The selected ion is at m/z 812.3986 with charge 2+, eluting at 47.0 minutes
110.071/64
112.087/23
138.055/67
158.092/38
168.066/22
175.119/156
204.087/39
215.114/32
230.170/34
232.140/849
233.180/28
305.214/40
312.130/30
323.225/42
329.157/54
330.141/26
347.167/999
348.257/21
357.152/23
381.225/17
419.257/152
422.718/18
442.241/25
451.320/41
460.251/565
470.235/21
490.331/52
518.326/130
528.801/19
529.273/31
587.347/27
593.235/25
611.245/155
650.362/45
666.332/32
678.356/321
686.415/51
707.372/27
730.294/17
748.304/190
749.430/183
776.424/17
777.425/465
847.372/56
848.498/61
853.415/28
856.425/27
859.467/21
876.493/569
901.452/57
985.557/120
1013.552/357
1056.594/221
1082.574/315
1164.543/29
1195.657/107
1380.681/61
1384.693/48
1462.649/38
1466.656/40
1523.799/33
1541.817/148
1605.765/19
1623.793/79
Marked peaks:
mz,ion
347.167,y3
232.140,y2
876.493,b5
460.251,y4
777.425,b4
1013.552,b6
678.356,b3
748.304,y6
749.430,a4
175.119,y1
611.245,y5
419.257,b1
518.326,b2
985.557,a6
1623.793,precursor
110.071,immonium H
848.498,a5
847.372,y7
329.157,y3-H2O
490.331,a2
650.362,a3
305.214,whole tag
158.092,y1-NH3
215.114,y2-NH3
1164.543,b7
330.141,y3-NH3
442.241,y4-H2O
593.235,y5-H2O
112.087,immonium R-NH3
859.467,b5-NH3
730.294,y6-H2O
Suggested sequence: (tmtpro)-NVC(cam)VVHC(triox)LDGR
Chance of being right: 90%
Alternative assignments: none
PTMs: a TMTpro tag on the N-terminus, carbamidomethylation on C3 and trioxidation on C7
Share of listed intensity explained: 77%
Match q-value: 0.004
Observed mass: 1622.783 Da
Order not fixed by the main ion series: none

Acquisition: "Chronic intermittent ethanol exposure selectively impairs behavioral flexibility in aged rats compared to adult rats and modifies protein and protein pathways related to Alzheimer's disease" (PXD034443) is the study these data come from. The sample was taken from Rattus norvegicus. Recorded for this sample: material: hippocampus; time: aged (70 weeks old at start); tmt mix: ethanol gavage and water gavage rats; fraction: 19. The proteins underwent trypsin digestion. For these measurements the instrument was Q Exactive HF.